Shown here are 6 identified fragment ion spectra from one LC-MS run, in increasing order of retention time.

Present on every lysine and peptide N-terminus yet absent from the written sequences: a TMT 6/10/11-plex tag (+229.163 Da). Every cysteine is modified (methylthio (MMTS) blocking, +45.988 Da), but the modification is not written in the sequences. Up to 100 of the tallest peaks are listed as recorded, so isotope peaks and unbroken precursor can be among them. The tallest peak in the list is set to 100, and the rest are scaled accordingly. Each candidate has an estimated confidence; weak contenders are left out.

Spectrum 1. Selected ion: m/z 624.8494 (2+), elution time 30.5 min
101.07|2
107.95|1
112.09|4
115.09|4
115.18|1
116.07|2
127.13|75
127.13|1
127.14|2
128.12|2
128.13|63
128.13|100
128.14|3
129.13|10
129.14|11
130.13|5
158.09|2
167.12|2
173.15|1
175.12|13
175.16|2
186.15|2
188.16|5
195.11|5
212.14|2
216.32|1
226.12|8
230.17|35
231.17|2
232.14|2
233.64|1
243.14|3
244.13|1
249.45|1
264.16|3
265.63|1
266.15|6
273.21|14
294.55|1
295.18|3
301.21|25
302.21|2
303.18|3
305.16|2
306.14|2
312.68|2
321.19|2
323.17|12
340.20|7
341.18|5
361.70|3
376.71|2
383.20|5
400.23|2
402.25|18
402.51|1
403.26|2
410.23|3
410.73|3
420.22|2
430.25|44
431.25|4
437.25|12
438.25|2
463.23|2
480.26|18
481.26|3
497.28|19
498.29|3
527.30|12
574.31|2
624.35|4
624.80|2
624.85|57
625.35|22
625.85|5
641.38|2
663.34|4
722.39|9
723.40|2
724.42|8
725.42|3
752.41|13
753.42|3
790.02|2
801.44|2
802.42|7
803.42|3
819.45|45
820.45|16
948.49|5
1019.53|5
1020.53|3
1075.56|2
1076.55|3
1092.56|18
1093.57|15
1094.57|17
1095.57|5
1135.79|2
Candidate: AEPPQPPAGR - firm
Labelled peaks: 101.07 imm. Q | 112.09 imm. R-NH3 | 127.13 reporter | 127.13 reporter | 127.14 reporter | 128.12 reporter | 128.13 reporter | 128.13 reporter | 128.14 reporter | 129.13 reporter | 129.14 reporter | 130.13 reporter | 158.09 y1-NH3 | 167.12 int PP-CO | 175.12 y1 | 195.11 int PP | 226.12 int PQ | 230.17 cleaved tag | 231.17 cleaved tag iso1 | 232.14 y2 | 266.15 int PPA | 273.21 a1 | 301.21 b1 | 302.21 b1 iso1 | 303.18 y3 | 323.17 int PPQ | 361.70 y7++ | 383.20 y4-NH3 | 400.23 y4 | 402.25 a2 | 403.26 a2 iso1 | 410.23 y8++ | 410.73 y8++ iso1 | 420.22 int PPQP | 430.25 b2 | 431.25 b2 iso1 | 480.26 y5-NH3 | 481.26 y5-NH3 iso1 | 497.28 y5 | 498.29 y5 iso1 | 527.30 b3 | 624.85 precursor++ | 625.35 precursor++ iso1 | 625.85 precursor++ iso2 | 722.39 y7 | 723.40 y7 iso1 | 724.42 a5 | 725.42 a5 iso1 | 752.41 b5 | 753.42 b5 iso1 | 802.42 y8-NH3 | 803.42 y8-NH3 iso1 | 819.45 y8 | 820.45 y8 iso1 | 948.49 y9

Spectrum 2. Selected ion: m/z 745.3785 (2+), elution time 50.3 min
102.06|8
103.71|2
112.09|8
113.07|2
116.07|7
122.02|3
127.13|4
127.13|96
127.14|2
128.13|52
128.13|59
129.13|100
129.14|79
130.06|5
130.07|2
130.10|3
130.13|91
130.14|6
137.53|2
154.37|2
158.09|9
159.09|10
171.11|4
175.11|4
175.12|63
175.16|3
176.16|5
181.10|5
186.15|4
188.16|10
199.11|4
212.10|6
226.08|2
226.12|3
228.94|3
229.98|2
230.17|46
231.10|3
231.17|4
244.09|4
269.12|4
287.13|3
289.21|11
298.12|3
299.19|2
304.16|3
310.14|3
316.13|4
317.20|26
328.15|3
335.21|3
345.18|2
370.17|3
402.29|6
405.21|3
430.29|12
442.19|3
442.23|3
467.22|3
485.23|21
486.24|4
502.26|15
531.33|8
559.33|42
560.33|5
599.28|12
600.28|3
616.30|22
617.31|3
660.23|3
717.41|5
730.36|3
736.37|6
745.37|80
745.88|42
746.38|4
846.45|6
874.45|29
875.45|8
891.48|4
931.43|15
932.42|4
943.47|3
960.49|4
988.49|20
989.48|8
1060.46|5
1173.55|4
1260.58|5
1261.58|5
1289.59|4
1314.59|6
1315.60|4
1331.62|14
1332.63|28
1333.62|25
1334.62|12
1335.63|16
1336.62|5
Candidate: SLEWENPTER - firm
Labelled peaks: 102.06 imm. E | 112.09 imm. R-NH3 | 127.13 reporter | 127.13 reporter | 127.14 reporter | 128.13 reporter | 128.13 reporter | 129.13 reporter | 129.14 reporter | 130.13 reporter | 130.14 reporter | 158.09 y1-NH3 | 159.09 imm. W | 171.11 int PT-CO | 175.12 y1 | 181.10 int PT-H2O | 199.11 int PT | 212.10 int NP | 226.08 int EN-H2O | 230.17 cleaved tag | 231.10 int TE | 231.17 cleaved tag iso1 | 244.09 int EN | 287.13 y2-NH3 | 289.21 a1 | 298.12 int EW-H2O | 304.16 y2 | 310.14 int PTE-H2O | 316.13 int EW | 317.20 b1 | 328.15 int PTE | 402.29 a2 | 405.21 y3 | 430.29 b2 | 442.19 int ENPT | 485.23 y4-NH3 | 486.24 y4-NH3 iso1 | 502.26 y4 | 531.33 a3 | 559.33 b3 | 560.33 b3 iso1 | 599.28 y5-NH3 | 600.28 y5-NH3 iso1 | 616.30 y5 | 617.31 y5 iso1 | 736.37 precursor-H2O++ | 745.37 precursor++ | 745.88 precursor++ iso1 | 746.38 precursor++ iso2 | 846.45 a5 | 874.45 b5 | 875.45 b5 iso1 | 931.43 y7 | 932.42 y7 iso1 | 960.49 a6 | 988.49 b6 | 1060.46 y8 | 1173.55 y9

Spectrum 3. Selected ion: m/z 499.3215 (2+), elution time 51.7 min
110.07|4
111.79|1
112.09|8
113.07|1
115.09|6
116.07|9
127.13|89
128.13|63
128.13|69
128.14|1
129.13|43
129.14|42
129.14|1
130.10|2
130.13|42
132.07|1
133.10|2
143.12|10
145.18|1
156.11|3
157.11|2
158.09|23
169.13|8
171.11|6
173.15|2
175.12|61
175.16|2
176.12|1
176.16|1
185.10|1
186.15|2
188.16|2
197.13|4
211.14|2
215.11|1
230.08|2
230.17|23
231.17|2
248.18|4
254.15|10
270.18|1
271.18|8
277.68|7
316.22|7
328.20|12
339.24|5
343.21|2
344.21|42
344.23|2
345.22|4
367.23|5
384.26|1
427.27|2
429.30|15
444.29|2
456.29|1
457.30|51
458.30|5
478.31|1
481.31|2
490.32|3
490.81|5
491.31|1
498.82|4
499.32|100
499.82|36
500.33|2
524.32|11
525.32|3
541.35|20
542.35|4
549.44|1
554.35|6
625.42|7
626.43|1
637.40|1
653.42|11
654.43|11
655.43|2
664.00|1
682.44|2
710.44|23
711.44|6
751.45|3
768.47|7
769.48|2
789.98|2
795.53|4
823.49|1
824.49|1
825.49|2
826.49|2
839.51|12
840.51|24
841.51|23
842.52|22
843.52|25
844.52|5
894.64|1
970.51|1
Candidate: NLPVGLR - good
Labelled peaks: 112.09 imm. R-NH3 | 127.13 reporter | 128.13 reporter | 128.13 reporter | 128.14 reporter | 129.13 reporter | 129.14 reporter | 129.14 reporter | 130.13 reporter | 143.12 int GL-CO | 157.11 y1-H2O | 158.09 y1-NH3 | 169.13 int PV-CO | 171.11 int GL | 175.12 y1 | 176.12 y1 iso1 | 197.13 int PV | 211.14 int LP | 230.17 cleaved tag | 231.17 cleaved tag iso1 | 254.15 int PVG | 270.18 int VGL | 271.18 y5++ | 316.22 a1 | 328.20 y3-NH3 | 344.21 b1 | 345.22 y3 | 367.23 int LPVG | 427.27 y4-NH3 | 429.30 a2 | 444.29 y4 | 457.30 b2 | 458.30 b2 iso1 | 490.32 precursor-H2O++ | 490.81 precursor-NH3++ | 491.31 precursor-NH3++ iso1 | 499.32 precursor++ | 499.82 precursor++ iso1 | 500.33 precursor++ iso2 | 524.32 y5-NH3 | 525.32 y5-NH3 iso1 | 541.35 y5 | 542.35 y5 iso1 | 554.35 b3 | 625.42 a4 | 626.43 a4 iso1 | 637.40 y6-NH3 | 653.42 b4 | 682.44 a5 | 710.44 b5 | 711.44 b5 iso1

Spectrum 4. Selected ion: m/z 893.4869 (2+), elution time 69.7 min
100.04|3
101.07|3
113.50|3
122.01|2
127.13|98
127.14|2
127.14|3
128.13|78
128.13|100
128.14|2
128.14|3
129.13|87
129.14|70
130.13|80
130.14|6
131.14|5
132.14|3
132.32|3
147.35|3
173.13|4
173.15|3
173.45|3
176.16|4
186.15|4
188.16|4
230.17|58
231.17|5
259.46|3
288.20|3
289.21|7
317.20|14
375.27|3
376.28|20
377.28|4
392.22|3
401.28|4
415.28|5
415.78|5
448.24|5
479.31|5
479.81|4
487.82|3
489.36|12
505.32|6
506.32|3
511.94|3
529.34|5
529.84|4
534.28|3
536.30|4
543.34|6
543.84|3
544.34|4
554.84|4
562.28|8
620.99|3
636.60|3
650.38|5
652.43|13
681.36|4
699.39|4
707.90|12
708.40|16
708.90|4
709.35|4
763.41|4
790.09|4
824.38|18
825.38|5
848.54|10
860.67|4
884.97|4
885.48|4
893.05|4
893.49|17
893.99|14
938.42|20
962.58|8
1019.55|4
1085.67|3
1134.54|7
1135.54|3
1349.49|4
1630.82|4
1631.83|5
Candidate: SMNFDNPVYLK - firm
Labelled peaks: 127.13 reporter | 127.14 reporter | 127.14 reporter | 128.13 reporter | 128.13 reporter | 128.14 reporter | 128.14 reporter | 129.13 reporter | 129.14 reporter | 130.13 reporter | 130.14 reporter | 131.14 reporter | 230.17 cleaved tag | 231.17 cleaved tag iso1 | 289.21 a1 | 317.20 b1 | 376.28 y1 | 377.28 y1 iso1 | 448.24 b2 | 489.36 y2 | 562.28 b3 | 652.43 y3 | 681.36 a4 | 709.35 b4 | 824.38 b5 | 825.38 b5 iso1 | 848.54 y5 | 884.97 precursor-NH3++ | 885.48 precursor-NH3++ iso1 | 893.49 precursor++ | 893.99 precursor++ iso1 | 938.42 b6 | 962.58 y6 | 1134.54 b8 | 1135.54 b8 iso1

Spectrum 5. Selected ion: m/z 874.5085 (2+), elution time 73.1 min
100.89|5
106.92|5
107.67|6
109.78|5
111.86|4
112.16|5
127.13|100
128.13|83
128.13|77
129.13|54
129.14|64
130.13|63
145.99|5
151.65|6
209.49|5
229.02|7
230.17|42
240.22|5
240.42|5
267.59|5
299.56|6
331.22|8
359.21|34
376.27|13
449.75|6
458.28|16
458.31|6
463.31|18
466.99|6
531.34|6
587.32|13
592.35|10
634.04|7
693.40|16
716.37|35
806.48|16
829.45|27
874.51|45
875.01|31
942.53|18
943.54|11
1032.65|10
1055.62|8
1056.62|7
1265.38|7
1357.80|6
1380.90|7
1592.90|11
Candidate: EVEELILTESK - firm
Labelled peaks: 127.13 reporter | 128.13 reporter | 128.13 reporter | 129.13 reporter | 129.14 reporter | 130.13 reporter | 230.17 cleaved tag | 331.22 a1 | 359.21 b1 | 376.27 y1 | 458.28 b2 | 463.31 y2 | 587.32 b3 | 592.35 y3 | 693.40 y4 | 716.37 b4 | 806.48 y5 | 829.45 b5 | 874.51 precursor++ | 875.01 precursor++ iso1 | 942.53 b6 | 943.54 b6 iso1 | 1032.65 y7 | 1055.62 b7 | 1056.62 b7 iso1

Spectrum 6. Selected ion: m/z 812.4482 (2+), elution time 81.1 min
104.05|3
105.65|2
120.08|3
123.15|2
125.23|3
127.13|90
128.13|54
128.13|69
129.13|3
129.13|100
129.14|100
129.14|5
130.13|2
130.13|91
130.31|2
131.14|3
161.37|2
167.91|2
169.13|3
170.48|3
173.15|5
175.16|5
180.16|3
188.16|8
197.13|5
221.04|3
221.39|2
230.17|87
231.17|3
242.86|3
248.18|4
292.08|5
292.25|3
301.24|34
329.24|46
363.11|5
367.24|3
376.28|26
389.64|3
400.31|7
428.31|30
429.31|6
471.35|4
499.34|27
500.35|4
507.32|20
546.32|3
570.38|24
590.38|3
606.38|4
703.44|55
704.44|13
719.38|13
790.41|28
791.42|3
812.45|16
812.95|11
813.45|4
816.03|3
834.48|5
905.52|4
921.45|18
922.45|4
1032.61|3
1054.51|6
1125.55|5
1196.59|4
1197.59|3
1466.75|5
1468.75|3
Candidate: VVAACAMPVMK - firm
Labelled peaks: 104.05 imm. M | 127.13 reporter | 128.13 reporter | 128.13 reporter | 129.13 reporter | 129.13 reporter | 129.14 reporter | 129.14 reporter | 130.13 reporter | 130.13 reporter | 131.14 reporter | 169.13 int PV-CO | 197.13 int PV | 221.04 int AC | 230.17 cleaved tag | 231.17 cleaved tag iso1 | 292.08 int AAC | 301.24 a1 | 329.24 b1 | 363.11 int AACA | 376.28 y1 | 400.31 a2 | 428.31 b2 | 429.31 b2 iso1 | 471.35 a3 | 499.34 b3 | 500.35 b3 iso1 | 507.32 y2 | 570.38 b4 | 606.38 y3 | 703.44 y4 | 704.44 y4 iso1 | 719.38 b5 | 790.41 b6 | 791.42 b6 iso1 | 812.45 precursor++ | 812.95 precursor++ iso1 | 813.45 precursor++ iso2 | 834.48 y5 | 905.52 y6 | 921.45 b7 | 922.45 b7 iso1 | 1054.51 y7 | 1125.55 y8 | 1196.59 y9 | 1197.59 y9 iso1

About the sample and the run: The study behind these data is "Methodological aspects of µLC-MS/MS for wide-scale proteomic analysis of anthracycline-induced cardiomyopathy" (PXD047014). The sample was obtained from Oryctolagus cuniculus. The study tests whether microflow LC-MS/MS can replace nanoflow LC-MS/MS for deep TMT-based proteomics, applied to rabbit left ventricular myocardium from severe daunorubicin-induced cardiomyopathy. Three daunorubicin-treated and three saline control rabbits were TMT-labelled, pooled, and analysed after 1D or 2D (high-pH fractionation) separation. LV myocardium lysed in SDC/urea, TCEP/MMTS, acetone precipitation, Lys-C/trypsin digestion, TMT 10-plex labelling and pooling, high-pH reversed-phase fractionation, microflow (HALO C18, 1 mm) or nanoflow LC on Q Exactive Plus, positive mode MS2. Recorded for this sample: strain: New Zealand White; material: left ventricular myocardium; tmt channels: daunorubicin-treated and saline control, 3 animals each. The peptides result from digestion with trypsin. The data were collected using HCD fragmentation.